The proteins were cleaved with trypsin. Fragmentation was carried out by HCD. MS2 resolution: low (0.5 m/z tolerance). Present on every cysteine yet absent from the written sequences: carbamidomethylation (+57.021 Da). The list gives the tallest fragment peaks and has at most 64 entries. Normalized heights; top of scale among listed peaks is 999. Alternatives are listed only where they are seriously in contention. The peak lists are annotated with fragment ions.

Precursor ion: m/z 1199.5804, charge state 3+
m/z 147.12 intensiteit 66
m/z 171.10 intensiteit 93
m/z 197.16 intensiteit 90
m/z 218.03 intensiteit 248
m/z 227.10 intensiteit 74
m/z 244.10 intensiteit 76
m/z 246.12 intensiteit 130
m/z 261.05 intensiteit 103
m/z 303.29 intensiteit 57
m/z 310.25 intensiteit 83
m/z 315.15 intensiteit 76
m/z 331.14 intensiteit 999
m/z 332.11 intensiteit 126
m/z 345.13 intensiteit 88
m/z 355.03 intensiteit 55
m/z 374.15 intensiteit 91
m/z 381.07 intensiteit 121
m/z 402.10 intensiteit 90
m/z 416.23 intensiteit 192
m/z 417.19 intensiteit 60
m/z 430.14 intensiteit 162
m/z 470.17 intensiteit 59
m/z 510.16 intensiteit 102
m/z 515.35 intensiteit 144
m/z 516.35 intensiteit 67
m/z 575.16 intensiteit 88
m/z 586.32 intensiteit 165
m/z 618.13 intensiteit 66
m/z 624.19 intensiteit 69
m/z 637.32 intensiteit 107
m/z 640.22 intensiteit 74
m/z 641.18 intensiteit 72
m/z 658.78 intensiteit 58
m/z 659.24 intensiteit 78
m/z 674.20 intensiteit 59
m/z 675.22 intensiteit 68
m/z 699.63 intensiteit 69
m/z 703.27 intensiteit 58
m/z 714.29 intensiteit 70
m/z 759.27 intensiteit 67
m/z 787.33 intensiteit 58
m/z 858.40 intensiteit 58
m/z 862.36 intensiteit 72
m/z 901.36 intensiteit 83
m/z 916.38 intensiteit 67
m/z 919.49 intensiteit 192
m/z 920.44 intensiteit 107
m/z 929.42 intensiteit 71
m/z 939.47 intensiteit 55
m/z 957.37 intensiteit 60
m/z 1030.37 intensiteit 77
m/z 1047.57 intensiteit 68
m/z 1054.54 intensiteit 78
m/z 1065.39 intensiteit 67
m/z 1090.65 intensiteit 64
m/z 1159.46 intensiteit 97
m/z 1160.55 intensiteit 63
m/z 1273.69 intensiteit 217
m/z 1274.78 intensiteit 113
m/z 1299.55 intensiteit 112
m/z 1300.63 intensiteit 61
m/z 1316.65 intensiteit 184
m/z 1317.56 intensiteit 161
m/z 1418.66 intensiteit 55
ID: no peptide assigned
Precursor neutral mass: 3595.719 Da